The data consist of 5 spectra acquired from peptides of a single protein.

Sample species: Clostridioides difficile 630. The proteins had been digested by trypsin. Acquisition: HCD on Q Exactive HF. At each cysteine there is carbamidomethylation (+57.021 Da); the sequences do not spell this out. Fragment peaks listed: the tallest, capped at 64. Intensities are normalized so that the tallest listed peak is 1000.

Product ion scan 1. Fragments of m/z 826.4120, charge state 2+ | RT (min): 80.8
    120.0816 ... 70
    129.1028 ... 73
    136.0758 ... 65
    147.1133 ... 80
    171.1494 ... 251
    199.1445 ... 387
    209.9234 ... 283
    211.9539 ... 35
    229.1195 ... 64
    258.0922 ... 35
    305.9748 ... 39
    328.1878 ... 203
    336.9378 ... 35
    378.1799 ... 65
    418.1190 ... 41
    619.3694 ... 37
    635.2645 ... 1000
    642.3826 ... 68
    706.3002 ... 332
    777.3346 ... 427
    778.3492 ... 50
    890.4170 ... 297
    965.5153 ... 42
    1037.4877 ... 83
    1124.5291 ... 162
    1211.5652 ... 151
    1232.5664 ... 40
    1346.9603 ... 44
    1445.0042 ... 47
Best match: VVELSSFIAAPCCAK
Match confidence: 0.99
Annotated peaks:
635.2645 y5+
777.3346 y7+
199.1445 b2+
706.3002 y6+
890.4170 y8+
171.1494 a2+
328.1878 b3+
1124.5291 y10+
1211.5652 y11+
1037.4877 y9+
147.1133 y1+
129.1028 y1-H2O+
120.0816 immonium F
378.1799 y3+
229.1195 int(VE)
418.1190 int(PCC)
258.0922 int(PC)

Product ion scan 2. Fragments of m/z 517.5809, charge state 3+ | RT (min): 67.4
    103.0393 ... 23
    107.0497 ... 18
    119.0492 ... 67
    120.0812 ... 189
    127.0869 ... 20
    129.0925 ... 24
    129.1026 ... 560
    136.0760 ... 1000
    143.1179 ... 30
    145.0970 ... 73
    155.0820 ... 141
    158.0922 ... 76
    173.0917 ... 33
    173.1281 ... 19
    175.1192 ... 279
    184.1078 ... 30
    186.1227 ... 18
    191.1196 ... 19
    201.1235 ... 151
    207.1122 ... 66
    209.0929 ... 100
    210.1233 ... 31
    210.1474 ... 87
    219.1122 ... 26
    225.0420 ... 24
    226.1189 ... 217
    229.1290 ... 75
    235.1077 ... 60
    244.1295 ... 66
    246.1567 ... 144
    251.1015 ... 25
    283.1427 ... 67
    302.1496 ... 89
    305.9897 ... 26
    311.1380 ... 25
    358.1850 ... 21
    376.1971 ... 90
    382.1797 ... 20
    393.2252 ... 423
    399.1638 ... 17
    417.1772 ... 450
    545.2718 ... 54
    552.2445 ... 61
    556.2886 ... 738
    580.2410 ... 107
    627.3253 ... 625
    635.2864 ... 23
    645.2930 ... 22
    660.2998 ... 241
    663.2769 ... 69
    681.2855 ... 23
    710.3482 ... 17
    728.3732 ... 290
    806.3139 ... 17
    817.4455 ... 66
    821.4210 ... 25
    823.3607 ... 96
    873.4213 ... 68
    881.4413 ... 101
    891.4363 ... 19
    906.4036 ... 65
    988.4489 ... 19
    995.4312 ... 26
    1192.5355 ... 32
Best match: DKPGFDYTAYFAR
Match confidence: 0.98
Annotated peaks:
136.0760 immonium Y
556.2886 y4+
627.3253 y5+
417.1772 int(PGFD)
393.2252 y3+
728.3732 y6+
175.1192 y1+
660.2998 b6+
226.1189 b2-H2O+
120.0812 immonium F
246.1567 y2+
155.0820 int(PG)
580.2410 int(PGFDY)
823.3607 b7+
376.1971 y3-NH3+
302.1496 int(PGF)
158.0922 y1-NH3+
229.1290 y2-NH3+
145.0970 int(TA-CO)
873.4213 y7-H2O+
283.1427 int(YF-CO)
207.1122 int(AY-CO)
244.1295 b2+
906.4036 b8-H2O+
235.1077 int(AY)
545.2718 b5+
173.0917 int(TA)
1192.5355 y10-H2O+
219.1122 int(FA)
311.1380 int(YF)
681.2855 int(PGFDYT)
382.1797 int(AYF)
127.0869 int(PG-CO)
891.4363 y7+
988.4489 y8-H2O+
191.1196 int(FA-CO)

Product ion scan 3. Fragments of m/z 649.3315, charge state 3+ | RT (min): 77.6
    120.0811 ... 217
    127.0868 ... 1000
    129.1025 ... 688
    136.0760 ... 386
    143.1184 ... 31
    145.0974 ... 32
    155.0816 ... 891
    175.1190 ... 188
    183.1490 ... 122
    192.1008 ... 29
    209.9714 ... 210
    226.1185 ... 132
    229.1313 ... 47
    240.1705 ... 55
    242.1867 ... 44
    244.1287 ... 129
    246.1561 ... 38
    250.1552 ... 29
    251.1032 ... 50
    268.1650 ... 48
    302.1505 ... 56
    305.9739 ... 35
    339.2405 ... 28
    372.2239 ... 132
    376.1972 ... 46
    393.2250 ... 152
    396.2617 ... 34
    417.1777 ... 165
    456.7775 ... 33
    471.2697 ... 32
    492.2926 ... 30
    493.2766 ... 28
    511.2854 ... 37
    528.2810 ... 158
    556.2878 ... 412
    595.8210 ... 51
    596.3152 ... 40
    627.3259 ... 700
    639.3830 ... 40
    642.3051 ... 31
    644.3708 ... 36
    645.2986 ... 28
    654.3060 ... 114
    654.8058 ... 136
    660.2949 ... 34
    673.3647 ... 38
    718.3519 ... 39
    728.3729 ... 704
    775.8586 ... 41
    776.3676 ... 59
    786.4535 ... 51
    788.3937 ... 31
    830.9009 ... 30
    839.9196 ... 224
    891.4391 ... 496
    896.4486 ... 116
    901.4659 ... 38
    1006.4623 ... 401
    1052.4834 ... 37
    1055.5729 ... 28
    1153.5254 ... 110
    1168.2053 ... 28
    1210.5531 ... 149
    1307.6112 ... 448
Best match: GPLKDKPGFDYTAYFAR
Match confidence: 0.99
Annotated peaks:
127.0868 a2+
155.0816 b2+
728.3729 y6+
627.3259 y5+
891.4391 y7+
1307.6112 y11+
556.2878 y4+
1006.4623 y8+
136.0760 immonium Y
839.9196 y14++
120.0811 immonium F
175.1190 y1+
417.1777 int(PGFD)
528.2810 b10++
393.2250 y3+
1210.5531 y10+
654.8058 y11++ 13C
372.2239 int(KDK)
244.1287 int(KD)
896.4486 y15++
654.3060 y11++
1153.5254 y9+
302.1505 int(PGF)
240.1705 a3+
268.1650 b3+
229.1313 y2-NH3+
376.1972 y3-NH3+
242.1867 int(LK)
775.8586 y13++
639.3830 b6+
718.3519 y12++
246.1561 y2+
511.2854 b5+
396.2617 b4+
830.9009 y14-H2O++
250.1552 b3-H2O+
645.2986 y11-H2O++
339.2405 int(PLK)
493.2766 b5-H2O+

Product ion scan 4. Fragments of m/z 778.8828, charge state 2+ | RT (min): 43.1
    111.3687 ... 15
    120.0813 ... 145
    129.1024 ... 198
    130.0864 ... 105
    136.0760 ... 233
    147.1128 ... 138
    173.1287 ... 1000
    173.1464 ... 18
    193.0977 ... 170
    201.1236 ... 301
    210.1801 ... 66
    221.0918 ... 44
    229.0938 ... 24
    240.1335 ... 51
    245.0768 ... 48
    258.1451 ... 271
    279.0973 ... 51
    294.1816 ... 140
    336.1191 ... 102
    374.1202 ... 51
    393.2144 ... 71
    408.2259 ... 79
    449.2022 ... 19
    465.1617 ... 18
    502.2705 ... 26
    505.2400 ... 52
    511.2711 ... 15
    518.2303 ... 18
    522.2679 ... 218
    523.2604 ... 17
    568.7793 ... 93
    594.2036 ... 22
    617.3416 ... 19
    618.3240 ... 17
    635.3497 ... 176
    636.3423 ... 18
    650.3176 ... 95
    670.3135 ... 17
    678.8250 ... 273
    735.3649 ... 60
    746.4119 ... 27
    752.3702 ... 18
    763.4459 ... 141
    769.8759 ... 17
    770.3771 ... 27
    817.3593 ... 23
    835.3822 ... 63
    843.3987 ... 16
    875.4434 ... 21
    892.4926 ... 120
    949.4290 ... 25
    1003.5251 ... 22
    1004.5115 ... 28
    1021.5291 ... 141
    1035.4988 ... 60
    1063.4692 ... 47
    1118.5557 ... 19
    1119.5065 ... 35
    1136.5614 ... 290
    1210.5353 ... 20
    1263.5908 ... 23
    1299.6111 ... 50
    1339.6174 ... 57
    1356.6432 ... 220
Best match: SLGYDEEKINNFK
Match confidence: 0.99
Annotated peaks:
173.1287 a2+
201.1236 b2+
1136.5614 y9+
678.8250 y11++
258.1451 b3+
136.0760 immonium Y
1356.6432 y11+
522.2679 y4+
129.1024 y1-H2O+
635.3497 y5+
193.0977 int(GY-CO)
120.0813 immonium F
1021.5291 y8+
763.4459 y6+
294.1816 y2+
147.1128 y1+
892.4926 y7+
130.0864 y1-NH3+
336.1191 int(GYD)
650.3176 y10++
568.7793 y9++
408.2259 y3+
735.3649 y12++
1035.4988 b9+
1339.6174 y11-NH3+
505.2400 y4-NH3+
240.1335 b3-H2O+
279.0973 int(YD)
374.1202 int(DEE)
1299.6111 y10+
245.0768 int(DE)
221.0918 int(GY)
1004.5115 y8-NH3+
746.4119 y6-NH3+
770.3771 parent-NH3++
502.2705 y8-H2O++
229.0938 int(NN)
1263.5908 b11+
1003.5251 y8-H2O+
449.2022 int(LGYD)
1118.5557 y9-H2O+
465.1617 int(GYDE)
518.2303 b5-H2O+
670.3135 y11-NH3++
769.8759 parent-H2O++
618.3240 y5-NH3+
511.2711 y8++

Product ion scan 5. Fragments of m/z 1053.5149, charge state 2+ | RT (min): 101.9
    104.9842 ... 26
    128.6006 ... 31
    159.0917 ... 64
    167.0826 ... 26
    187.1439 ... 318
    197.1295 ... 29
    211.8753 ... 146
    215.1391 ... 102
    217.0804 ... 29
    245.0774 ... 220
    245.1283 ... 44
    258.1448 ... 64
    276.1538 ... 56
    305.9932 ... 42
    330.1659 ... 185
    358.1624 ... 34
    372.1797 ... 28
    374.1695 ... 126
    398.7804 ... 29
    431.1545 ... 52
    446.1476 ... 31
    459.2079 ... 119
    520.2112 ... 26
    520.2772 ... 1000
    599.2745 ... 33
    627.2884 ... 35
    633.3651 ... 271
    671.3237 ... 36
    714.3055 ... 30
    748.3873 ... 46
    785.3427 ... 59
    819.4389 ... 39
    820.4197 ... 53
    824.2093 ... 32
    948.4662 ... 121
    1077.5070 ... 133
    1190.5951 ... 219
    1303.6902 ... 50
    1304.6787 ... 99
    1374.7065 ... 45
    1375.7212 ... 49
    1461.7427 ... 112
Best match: TLDEWSALLEEADLPFEK
Match confidence: 0.99
Annotated peaks:
520.2772 y4+
187.1439 a2+
633.3651 y5+
245.0774 int(DE)
1190.5951 y10+
330.1659 b3+
1077.5070 y9+
374.1695 int(PFE)
948.4662 y8+
459.2079 b4+
1461.7427 y13+
215.1391 b2+
159.0917 immonium W
258.1448 y2-H2O+
785.3427 b7-H2O+
276.1538 y2+
431.1545 int(DEW)
1303.6902 y11+
1375.7212 y12+ 13C
748.3873 y6+
1374.7065 y12+
245.1283 int(PF)
358.1624 int(LDE)
714.3055 b6-H2O+
217.0804 int(DE-CO)
197.1295 b2-H2O+

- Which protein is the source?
  (R)-2-hydroxy-4-methylpentanoate CoA-transferase (hadA, Q5U921).

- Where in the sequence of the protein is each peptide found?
  VVELSSFIAAPCCAK (8-22), GPLKDKPGFDYTAYFAR (132-148), DKPGFDYTAYFAR (136-148), TLDEWSALLEEADLPFEK (300-317), SLGYDEEKINNFK (380-392).

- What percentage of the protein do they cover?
  63 of 399 residues; coverage 16%.